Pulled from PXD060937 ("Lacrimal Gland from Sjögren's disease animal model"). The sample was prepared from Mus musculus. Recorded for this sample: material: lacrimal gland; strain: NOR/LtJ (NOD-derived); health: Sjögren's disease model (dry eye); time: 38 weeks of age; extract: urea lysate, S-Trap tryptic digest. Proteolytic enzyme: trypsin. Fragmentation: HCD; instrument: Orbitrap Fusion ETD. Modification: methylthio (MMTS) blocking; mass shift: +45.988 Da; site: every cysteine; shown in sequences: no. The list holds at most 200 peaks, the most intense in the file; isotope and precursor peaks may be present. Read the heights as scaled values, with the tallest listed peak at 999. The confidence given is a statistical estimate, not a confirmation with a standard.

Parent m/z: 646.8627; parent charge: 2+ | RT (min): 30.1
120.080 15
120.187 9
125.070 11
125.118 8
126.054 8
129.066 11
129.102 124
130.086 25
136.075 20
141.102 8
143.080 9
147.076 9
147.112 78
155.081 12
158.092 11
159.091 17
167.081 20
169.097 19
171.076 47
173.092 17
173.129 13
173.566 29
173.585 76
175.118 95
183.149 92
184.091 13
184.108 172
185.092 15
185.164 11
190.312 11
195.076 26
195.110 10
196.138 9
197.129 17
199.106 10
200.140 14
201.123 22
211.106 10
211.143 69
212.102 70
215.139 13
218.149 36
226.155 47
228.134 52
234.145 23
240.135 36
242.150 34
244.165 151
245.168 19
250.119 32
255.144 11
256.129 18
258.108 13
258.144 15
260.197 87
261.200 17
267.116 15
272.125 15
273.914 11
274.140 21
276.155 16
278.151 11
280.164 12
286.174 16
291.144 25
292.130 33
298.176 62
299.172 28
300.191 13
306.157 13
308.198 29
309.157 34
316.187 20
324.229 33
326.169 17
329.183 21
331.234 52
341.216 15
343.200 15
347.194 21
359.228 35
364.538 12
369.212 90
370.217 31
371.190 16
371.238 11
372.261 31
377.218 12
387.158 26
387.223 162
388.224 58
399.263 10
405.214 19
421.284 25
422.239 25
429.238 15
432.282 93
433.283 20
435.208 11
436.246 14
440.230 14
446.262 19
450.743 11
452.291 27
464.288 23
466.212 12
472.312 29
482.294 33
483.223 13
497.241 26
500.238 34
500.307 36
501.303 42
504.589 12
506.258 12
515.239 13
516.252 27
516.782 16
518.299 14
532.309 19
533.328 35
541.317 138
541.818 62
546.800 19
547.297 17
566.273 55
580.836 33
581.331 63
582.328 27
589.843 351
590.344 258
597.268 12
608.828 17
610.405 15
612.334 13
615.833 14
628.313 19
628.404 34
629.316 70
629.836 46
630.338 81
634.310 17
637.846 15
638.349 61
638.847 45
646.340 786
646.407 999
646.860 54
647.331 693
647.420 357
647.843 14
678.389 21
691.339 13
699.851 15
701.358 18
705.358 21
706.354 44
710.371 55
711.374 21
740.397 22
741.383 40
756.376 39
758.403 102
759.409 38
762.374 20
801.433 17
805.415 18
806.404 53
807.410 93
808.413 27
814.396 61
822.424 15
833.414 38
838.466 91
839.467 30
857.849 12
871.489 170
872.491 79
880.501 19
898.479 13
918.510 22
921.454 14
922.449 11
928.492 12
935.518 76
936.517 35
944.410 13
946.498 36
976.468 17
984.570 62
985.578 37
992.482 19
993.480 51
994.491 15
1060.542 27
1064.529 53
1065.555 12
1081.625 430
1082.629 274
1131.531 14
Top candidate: NPPIIQEEKPK
Estimated probability: 99%
Modified residues: none
Formula: C58H97N15O18
Mass error: -2.1 ppm
Matched intensity: 36%
Backbone bonds with an ion: 9 of 10
Protein's organism: Mus musculus
Neutral mass: 1291.711 Da
Cleavage: one end was not made by the enzyme
Order not fixed by the main ion series: Q6-E7
Fragment ions: 147.112 y(1); 244.165 y(2); 372.261 y(3); 501.303 y(4); 758.403 y(6); 871.489 y(7); 436.246 y(7)^2+; 984.570 y(8); 1081.625 y(9); 541.317 y(9)^2+; 589.843 y(10)^2+; 212.102 b(2); 309.157 b(3); 422.239 b(4); 129.102 y(1)-H2O; 130.086 y(1)-NH3; 226.155 y(2)-H2O; 612.334 y(5)-H2O; 740.397 y(6)-H2O; 741.383 y(6)-NH3; 371.190 y(6)-NH3^2+; 532.309 y(9)-H2O^2+; 580.836 y(10)-H2O^2+; 581.331 y(10)-NH3^2+; 195.076 b(2)-NH3; 291.144 b(3)-H2O; 292.130 b(3)-NH3; 405.214 b(4)-NH3; 518.299 b(5)-NH3; 184.108 a(2); 638.349 precursor-NH3^2+; 646.860 precursor^2+; 183.149 PI-CO internal; 211.143 PI internal; 240.135 EK-H2O internal; 242.150 IQ internal; 258.108 QE internal; 258.144 EK internal; 308.198 PPI internal; 324.229 PII internal; 500.238 IQEE internal; 710.371 PIIQEE internal; 245.168 y(2) M+1; 541.818 y(9)^2+ M+1; 590.344 y(10)^2+ M+1; 638.847 precursor-NH3^2+ M+1; 711.374 PIIQEE internal M+1; 759.409 y(6) M+1; 872.491 y(7) M+1; 985.578 y(8) M+1; 1082.629 y(9) M+1